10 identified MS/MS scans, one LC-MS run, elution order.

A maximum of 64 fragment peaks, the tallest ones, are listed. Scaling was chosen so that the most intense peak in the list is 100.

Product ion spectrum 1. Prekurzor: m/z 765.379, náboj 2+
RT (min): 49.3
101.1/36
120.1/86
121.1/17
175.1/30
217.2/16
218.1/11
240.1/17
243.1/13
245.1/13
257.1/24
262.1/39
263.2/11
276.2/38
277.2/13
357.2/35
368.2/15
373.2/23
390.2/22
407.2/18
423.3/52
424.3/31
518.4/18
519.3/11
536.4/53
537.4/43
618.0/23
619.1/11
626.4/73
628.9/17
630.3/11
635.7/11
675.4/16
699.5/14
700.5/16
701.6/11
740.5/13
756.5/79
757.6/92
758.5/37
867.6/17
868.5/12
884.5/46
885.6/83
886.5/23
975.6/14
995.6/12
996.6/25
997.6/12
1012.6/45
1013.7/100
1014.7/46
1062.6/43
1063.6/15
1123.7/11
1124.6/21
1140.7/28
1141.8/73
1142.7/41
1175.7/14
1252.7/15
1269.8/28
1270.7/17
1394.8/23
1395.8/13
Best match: FNQQQQGYLFTR
ID confidence: very high
Interpreted peaks: {"y1 +R": 175.1, "y2 +T": 276.2, "y3 +F": 423.3, "y4 +L": 536.4, "y5 +Y": 699.5, "y7 +QG": 884.5, "y8 +Q": 1012.6, "y9 +Q": 1140.7, "b2 +FN": 262.1, "b3 +Q": 390.2, "y7-NH3": 867.6, "y8-NH3": 995.6, "y9-NH3": 1123.7, "b2-NH3": 245.1, "b3-NH3": 373.2, "b4 or y4-H2O": 518.4}

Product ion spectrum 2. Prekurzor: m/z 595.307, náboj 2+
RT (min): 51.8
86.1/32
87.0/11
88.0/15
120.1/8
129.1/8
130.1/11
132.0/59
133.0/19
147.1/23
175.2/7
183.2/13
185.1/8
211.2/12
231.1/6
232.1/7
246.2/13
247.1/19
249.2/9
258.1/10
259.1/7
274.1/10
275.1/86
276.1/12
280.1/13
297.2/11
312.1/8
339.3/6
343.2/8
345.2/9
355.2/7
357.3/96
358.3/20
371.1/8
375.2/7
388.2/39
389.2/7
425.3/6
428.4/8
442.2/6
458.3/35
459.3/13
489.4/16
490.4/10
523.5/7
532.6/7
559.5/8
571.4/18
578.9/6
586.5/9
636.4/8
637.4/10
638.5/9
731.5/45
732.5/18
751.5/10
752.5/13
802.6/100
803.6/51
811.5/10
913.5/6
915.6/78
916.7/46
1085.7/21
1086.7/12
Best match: NC[Carbamidomethyl]LAC[Carbamidomethyl]LTPIK
ID confidence: very high
Interpreted peaks: {"y1 +K": 147.1, "y3 +PI": 357.3, "y4 +T": 458.3, "y5 +L": 571.4, "y6 +C[Carbamidomethyl]": 731.5, "y7 +A": 802.6, "y8 +L": 915.6, "b2 +NC[Carbamidomethyl]": 275.1, "b3 +L": 388.2, "b4 +A": 459.3, "y1-H2O": 129.1, "y1-NH3": 130.1, "y3-H2O": 339.3, "b2-NH3": 258.1, "b3-NH3": 371.1, "b4-NH3": 442.2, "b8-NH3": 913.5, "a2": 247.1, "precursor-H2O++": 586.5, "imm. L/I": 86.1, "y3 13C": 358.3, "b3 13C": 389.2, "y6 13C": 732.5, "y7 13C": 803.6, "y8 13C": 916.7}

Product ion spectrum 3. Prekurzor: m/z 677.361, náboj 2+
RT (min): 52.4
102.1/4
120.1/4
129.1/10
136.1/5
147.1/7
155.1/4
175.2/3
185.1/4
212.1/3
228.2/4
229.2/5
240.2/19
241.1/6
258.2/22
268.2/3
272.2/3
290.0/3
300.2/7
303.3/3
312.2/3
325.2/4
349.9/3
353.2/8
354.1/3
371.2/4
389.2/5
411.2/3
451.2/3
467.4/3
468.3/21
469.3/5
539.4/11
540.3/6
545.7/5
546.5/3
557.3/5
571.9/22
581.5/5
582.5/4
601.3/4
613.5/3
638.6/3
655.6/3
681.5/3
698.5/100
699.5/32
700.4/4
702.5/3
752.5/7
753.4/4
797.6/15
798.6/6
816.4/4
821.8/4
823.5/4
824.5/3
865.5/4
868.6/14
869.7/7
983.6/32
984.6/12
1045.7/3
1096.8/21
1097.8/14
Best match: EQIDAVPNALAGR
ID confidence: very high
Interpreted peaks: {"y1 +R": 175.2, "y3 +AG": 303.3, "y6 +NAL": 601.3, "y7 +P": 698.5, "y7++": 349.9, "y8 +V": 797.6, "y9 +A": 868.6, "y10 +D": 983.6, "y11 +I": 1096.8, "b2 +EQ": 258.2, "b3 +I": 371.2, "b5 +DA": 557.3, "b7 +VP": 753.4, "y7-NH3": 681.5, "b2-H2O": 240.2, "b4-H2O": 468.3, "b5-H2O": 539.4, "a1": 102.1, "y7 13C": 699.5, "y8 13C": 798.6, "y9 13C": 869.7, "y10 13C": 984.6, "y11 13C": 1097.8}

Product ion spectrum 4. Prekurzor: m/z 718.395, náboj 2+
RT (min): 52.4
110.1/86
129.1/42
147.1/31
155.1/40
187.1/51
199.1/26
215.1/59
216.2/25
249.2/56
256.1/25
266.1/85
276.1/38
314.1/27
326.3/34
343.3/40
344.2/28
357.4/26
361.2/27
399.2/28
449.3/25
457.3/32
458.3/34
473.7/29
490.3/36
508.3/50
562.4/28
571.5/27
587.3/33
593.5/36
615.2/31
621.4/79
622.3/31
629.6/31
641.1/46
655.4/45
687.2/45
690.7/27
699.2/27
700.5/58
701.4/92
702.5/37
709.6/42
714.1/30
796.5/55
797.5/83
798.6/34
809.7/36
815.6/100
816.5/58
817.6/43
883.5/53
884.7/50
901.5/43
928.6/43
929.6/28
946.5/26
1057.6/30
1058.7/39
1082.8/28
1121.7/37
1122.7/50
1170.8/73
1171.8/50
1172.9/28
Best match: HQLEIPVETIEK
ID confidence: very high
Interpreted peaks: {"y1 +K": 147.1, "y2 +E": 276.1, "y7": 815.6, "y8 +I": 928.6, "y9 +E": 1057.6, "y10 +L": 1170.8, "b2 +HQ": 266.1, "b4 +LE": 508.3, "b5 +I": 621.4, "b8 +PVE": 946.5, "b2-NH3": 249.2, "b3-H2O": 361.2, "y4 or b4-H2O": 490.3, "precursor-H2O++": 709.6, "b5 13C": 622.3, "y7 13C": 816.5, "y10 13C": 1171.8}

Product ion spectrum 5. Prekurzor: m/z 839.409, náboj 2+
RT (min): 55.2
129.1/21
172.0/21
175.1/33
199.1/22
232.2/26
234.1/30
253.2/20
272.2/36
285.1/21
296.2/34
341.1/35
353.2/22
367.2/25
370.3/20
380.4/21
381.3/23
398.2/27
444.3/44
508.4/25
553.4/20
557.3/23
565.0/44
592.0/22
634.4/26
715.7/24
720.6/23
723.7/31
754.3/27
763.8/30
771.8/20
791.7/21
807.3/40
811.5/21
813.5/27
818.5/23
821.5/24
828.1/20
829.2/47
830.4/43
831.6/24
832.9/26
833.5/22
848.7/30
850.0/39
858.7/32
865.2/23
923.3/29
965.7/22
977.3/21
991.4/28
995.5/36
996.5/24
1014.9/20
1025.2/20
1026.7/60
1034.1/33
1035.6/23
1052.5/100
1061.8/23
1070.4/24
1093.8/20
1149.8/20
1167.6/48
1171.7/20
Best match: LLNGLDGPSGGSGDGFSK
ID confidence: very high
Interpreted peaks: {"y2 +SK": 234.1, "y5 +DGF": 553.4, "y8 +GSG": 754.3, "y9 +G": 811.5, "y11 +PS": 995.5, "y12 +G": 1052.5, "y13 +D": 1167.6, "b3 +LLN": 341.1, "b4 +G": 398.2, "y1-H2O": 129.1, "b4-H2O": 380.4, "a2": 199.1, "a4": 370.3, "y3 or b4-NH3": 381.3, "precursor-H2O++": 830.4, "y11 13C": 996.5}

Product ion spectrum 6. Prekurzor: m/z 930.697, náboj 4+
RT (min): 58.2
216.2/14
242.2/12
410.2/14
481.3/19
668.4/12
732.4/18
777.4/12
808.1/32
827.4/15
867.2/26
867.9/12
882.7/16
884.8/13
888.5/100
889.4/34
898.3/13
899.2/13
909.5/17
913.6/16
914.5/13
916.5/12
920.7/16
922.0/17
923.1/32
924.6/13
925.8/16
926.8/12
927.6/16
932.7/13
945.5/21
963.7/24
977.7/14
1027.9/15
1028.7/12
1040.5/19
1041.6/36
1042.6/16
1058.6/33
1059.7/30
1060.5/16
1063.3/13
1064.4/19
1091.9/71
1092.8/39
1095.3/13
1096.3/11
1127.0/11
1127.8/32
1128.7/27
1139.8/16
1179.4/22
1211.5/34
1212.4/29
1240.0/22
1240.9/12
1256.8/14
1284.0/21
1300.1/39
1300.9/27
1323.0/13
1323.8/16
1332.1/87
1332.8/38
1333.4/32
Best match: SQDGSASSGPALPSGPAAGAQSASLSSHQSPLVGQQPM[Oxidation]R
ID confidence: high
Interpreted peaks: {"y6": 732.4, "y9 +PLV": 1041.6, "y10 +S": 1128.7, "y11 +Q": 1256.8, "y16++": 884.8, "y18++ +SA": 963.7, "y19++ +Q": 1027.9, "y20++ +A": 1063.3, "y21++ +G": 1091.9, "y24++ +PAA": 1211.5, "y24+++": 808.1, "y25++ +G": 1240.0, "y27++ +PS": 1332.1, "y27+++": 888.5, "b2 +SQ": 216.2, "b9": 777.4, "b11 +PA": 945.5, "b12 +L": 1058.6, "b21++": 898.3, "b12-H2O": 1040.5, "b22-H2O++": 932.7, "y8-NH3 or b11-H2O": 927.6, "y9 13C": 1042.6}

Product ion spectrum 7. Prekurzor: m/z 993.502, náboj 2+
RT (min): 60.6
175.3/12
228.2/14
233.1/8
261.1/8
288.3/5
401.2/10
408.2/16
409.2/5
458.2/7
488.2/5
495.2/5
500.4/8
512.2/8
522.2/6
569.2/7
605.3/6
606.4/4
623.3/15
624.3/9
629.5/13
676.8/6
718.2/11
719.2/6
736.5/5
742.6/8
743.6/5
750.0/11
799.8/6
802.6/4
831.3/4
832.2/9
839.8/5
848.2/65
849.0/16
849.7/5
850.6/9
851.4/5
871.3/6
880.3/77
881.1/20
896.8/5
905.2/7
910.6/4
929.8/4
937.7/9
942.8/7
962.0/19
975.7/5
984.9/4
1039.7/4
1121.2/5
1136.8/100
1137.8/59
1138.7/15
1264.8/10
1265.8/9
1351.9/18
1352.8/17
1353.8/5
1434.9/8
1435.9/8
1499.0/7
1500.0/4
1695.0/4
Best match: INPYM[Oxidation]SQPC[Carbamidomethyl]HIEVILR
ID confidence: very high
Interpreted peaks: {"y1 +R": 175.3, "y2 +L": 288.3, "y3 +I": 401.2, "y4 +V": 500.4, "y5 +E": 629.5, "y6 +I": 742.6, "y8 +C[Carbamidomethyl]H": 1039.7, "y9 +P": 1136.8, "y9++": 569.2, "y10 +Q": 1264.8, "y11 +S": 1351.9, "y11++": 676.8, "y12 +M[Oxidation]": 1499.0, "y12++": 750.0, "y14++ +PY": 880.3, "b2 +IN": 228.2, "b4 +PY": 488.2, "b7 +M[Oxidation]SQ": 850.6, "y6 13C": 743.6, "b7 13C": 851.4, "y9 13C": 1137.8, "y10 13C": 1265.8, "y11 13C": 1352.8, "y12 13C": 1500.0}

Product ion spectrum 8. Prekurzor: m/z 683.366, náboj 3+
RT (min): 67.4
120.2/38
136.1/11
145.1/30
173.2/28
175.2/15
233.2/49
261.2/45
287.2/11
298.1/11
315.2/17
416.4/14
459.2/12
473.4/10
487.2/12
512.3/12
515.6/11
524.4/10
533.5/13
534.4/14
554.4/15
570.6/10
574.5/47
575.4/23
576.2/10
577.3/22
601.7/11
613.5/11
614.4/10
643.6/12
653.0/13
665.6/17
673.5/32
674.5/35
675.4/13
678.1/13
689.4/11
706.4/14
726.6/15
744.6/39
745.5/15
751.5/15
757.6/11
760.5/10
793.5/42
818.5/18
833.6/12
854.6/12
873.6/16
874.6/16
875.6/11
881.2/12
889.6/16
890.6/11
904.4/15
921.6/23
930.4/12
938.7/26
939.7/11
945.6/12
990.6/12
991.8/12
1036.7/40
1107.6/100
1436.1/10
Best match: TAGFVHLYTGQEAVSAGVIK
ID confidence: very high
Interpreted peaks: {"y4": 416.4, "y6 +SA": 574.5, "y7 +V": 673.5, "y8 +A": 744.6, "y9 +E": 873.6, "y18++": 938.7, "b2 +TA": 173.2, "b6": 613.5, "b8 +LY": 889.6, "b9 +T": 990.6, "b10++ +G": 524.4, "a2": 145.1, "b12++ or y13-H2O++": 653.0, "b7 or y8-H2O": 726.6, "imm. F": 120.2, "imm. Y": 136.1, "y6 13C": 575.4, "y8 13C": 745.5, "b8 13C": 890.6}

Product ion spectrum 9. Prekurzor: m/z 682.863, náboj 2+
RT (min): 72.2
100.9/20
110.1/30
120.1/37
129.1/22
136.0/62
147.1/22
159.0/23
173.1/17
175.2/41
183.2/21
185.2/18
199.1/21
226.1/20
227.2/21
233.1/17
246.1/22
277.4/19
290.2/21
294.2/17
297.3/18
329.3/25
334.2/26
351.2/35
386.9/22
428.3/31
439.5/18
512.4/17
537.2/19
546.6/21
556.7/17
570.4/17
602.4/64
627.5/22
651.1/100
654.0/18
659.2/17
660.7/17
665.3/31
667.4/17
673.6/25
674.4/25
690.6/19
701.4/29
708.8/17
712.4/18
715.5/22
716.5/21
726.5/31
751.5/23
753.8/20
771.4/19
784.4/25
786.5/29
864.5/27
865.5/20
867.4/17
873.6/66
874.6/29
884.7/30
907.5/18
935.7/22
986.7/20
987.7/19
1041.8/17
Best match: YSGALSALGALDAR
ID confidence: very high
Interpreted peaks: {"y1 +R": 175.2, "y2 +A": 246.1, "y6": 602.4, "y7 +L": 715.5, "y8 +A": 786.5, "y9 +S": 873.6, "y10 +L": 986.7, "b2-H2O": 233.1, "b3-H2O": 290.2, "a4": 351.2, "y9 13C": 874.6}

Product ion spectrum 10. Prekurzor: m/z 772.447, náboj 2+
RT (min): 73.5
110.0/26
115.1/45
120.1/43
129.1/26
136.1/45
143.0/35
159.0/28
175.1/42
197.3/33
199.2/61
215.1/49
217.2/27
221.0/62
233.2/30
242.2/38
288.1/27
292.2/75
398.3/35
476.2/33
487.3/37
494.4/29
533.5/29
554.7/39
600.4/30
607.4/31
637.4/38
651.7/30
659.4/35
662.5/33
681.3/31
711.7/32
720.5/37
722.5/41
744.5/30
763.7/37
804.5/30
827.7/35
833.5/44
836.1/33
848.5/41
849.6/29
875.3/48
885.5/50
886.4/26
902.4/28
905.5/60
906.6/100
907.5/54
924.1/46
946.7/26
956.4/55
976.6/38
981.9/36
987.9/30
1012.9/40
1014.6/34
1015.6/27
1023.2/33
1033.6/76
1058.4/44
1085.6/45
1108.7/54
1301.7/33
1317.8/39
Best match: LIGNISLLSSVYHK
ID confidence: high
Interpreted peaks: {"y6": 720.5, "y7 +L": 833.5, "y8 +L": 946.7, "y9 +S": 1033.6, "y12 +GNI": 1317.8, "y12++": 659.4, "b4": 398.3, "b7 +ISL": 711.7, "y1-H2O": 129.1, "b5-NH3": 494.4, "a2": 199.2, "precursor-H2O++": 763.7, "imm. H": 110.0, "imm. Y": 136.1}

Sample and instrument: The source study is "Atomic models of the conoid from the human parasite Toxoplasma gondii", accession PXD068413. The sample comes from Toxoplasma gondii. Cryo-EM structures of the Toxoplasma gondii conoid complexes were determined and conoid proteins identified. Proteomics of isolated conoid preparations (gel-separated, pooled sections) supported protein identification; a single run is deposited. Isolated conoid preparation run on 12% Bis-Tris SDS-PAGE, lanes cut into three sections and pooled, in-gel trypsin digestion; 2 h gradient on C18 CSH nanocolumn, Orbitrap Eclipse OT-IT-HCD. The sample was digested using trypsin. The spectra were recorded on Orbitrap Eclipse. Fragment m/z values are accurate only to about 0.5.